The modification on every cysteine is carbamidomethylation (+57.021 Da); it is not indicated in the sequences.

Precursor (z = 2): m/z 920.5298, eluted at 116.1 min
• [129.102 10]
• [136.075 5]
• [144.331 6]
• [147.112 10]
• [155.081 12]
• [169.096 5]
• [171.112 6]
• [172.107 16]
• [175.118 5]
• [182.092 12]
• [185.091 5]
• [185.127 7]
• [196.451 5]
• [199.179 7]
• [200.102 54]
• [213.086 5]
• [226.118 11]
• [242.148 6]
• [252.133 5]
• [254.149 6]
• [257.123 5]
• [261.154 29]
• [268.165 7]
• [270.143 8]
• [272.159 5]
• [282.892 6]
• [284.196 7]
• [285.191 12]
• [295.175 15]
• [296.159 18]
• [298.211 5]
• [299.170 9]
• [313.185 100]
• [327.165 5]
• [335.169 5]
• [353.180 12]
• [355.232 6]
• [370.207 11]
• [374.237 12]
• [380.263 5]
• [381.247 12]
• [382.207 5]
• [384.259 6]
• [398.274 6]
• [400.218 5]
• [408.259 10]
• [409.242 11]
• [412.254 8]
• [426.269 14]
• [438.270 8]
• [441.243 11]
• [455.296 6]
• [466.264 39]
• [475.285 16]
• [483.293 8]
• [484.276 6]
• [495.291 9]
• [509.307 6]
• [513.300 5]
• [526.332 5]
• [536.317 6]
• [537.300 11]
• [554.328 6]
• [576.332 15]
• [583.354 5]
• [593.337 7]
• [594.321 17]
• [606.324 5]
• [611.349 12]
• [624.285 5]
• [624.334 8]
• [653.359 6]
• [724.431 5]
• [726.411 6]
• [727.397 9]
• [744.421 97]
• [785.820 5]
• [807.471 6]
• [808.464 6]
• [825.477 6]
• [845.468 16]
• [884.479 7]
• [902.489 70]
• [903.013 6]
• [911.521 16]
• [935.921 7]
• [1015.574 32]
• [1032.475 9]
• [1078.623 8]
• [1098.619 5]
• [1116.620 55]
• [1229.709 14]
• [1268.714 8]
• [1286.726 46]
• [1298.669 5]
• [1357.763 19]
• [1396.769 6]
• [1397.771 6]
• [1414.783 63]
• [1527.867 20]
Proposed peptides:
* QALLGAGLTLGTPATTINK [0.99]
Chemical formula: C81H142N22O26
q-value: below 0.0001
Peak identities: 129.102 (y(1)-H2O); 147.112 (y(1)); 169.096 (internal PA); 171.112 (internal LG); 172.107 (a(2)); 182.092 (b(2)-H2O); 185.127 (internal AL); 200.102 (b(2)); 242.148 (internal LGA); 252.133 (internal TPA-H2O); 254.149 (internal GLT-H2O); 261.154 (y(2)); 270.143 (internal TPA); 272.159 (internal GLT); 284.196 (internal LLG); 285.191 (a(3)); 295.175 (b(3)-H2O); 296.159 (b(3)-NH3); 298.211 (internal ALL); 299.170 (internal LGAG); 313.185 (b(3)); 327.165 (internal GTPA); 355.232 (internal ALLG); 374.237 (y(3)); 398.274 (a(4)); 408.259 (b(4)-H2O); 409.242 (b(4)-NH3); 426.269 (b(4)); 455.296 (a(5)); 466.264 (b(5)-NH3); 475.285 (y(4)); 483.293 (b(5)); 484.276 (internal PATTI); 526.332 (a(6)); 536.317 (b(6)-H2O); 537.300 (b(6)-NH3); 554.328 (b(6)); 576.332 (y(5)); 583.354 (a(7)); 593.337 (b(7)-H2O); 594.321 (b(7)-NH3); 611.349 (b(7)); 724.431 (b(8)); 726.411 (y(7)-H2O); 727.397 (y(7)-NH3); 744.421 (y(7)); 807.471 (b(9)-H2O); 825.477 (b(9)); 845.468 (y(8)); 884.479 (y(9)-H2O); 902.489 (y(9)); 911.521 (parent-H2O^2); 1015.574 (y(10)); 1078.623 (b(12)-H2O); 1098.619 (y(11)-H2O); 1116.620 (y(11)); 1229.709 (y(12)); 1268.714 (y(13)-H2O); 1286.726 (y(13)); 1357.763 (y(14)); 1396.769 (y(15)-H2O); 1397.771 (y(15)-H2O isotope); 1414.783 (y(15)); 1527.867 (y(16))

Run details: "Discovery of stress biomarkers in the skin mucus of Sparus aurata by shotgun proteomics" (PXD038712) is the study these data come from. Source organism: Sparus aurata. Sample details: material: skin mucus; treatment: hypoxia. Digestion protease: trypsin. For these measurements the instrument was Q Exactive.